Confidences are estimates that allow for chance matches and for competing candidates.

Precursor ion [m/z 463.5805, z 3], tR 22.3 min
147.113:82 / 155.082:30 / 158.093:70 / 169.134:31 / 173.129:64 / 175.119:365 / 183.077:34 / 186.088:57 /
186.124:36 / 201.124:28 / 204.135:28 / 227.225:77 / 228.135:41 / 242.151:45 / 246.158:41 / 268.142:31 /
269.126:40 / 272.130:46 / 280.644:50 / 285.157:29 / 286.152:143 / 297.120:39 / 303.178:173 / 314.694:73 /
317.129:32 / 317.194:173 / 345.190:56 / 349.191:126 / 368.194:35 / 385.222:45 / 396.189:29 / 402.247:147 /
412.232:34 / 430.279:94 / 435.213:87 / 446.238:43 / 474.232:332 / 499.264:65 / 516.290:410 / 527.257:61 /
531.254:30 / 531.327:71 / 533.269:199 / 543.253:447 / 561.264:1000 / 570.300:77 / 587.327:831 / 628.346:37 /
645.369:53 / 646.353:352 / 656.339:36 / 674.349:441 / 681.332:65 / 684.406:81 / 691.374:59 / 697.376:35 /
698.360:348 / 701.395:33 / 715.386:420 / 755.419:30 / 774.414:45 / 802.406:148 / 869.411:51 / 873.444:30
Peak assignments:
158.09 → y1-NH3
173.13 → int(SL-CO)
175.12 → y1
186.09 → int(AN)
201.12 → int(SL)
228.14 → int(VQ)
242.15 → int(LQ)
272.13 → b5-H2O²⁺
285.16 → int(ANV)
286.15 → y2-NH3
303.18 → y2
317.19 → a3
345.19 → b3
385.22 → y3-NH3
402.25 → y3
446.24 → a4
474.23 → b4
499.26 → y4-NH3
516.29 → y4
533.27 → a5
543.25 → b5-H2O
561.26 → b5
570.30 → y5-NH3
587.33 → y5
646.35 → a6
656.34 → b6-H2O
674.35 → b6
698.36 → y6-NH3
715.39 → y6
774.41 → a7
802.41 → b7
873.44 → b8
Candidates, best first:
- RSTESLQANVQR - 99%
PTMs: none; Calculated mass: 1387.7168 Da; Intensity explained: 80%; Protein's organism: Danio rerio; Precursor neutral mass: 1387.720 Da; Cleavage: one end was not made by the enzyme; Stretches of unproven order: R1-T3

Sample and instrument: In terms of species, the sample is from Danio rerio. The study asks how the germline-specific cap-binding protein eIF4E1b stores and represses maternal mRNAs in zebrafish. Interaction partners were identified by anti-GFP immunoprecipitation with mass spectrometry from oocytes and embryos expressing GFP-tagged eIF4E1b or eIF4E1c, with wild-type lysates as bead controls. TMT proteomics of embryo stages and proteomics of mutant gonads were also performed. The digesting enzyme was trypsin. Fragmentation mode: HCD.